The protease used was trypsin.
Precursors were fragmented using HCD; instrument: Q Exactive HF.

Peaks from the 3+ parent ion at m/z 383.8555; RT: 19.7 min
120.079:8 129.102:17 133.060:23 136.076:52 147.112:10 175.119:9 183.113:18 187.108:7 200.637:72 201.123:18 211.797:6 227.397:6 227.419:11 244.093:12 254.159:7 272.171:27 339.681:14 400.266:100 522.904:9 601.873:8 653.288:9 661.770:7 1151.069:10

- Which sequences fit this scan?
  DQEVYDPRK
Certainty: 90%

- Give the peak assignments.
  400.266 is y3, 200.637 is y3(2+), 136.076 is Imm-Y, 129.102 is y1-H2O, 339.681 is y5(2+), 244.093 is b2, 147.112 is y1, 254.159 is internal PR

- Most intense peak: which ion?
  At m/z 400.266: y3, corresponding to the last 3 residues (PRK), charge 1+.

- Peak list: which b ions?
  b2.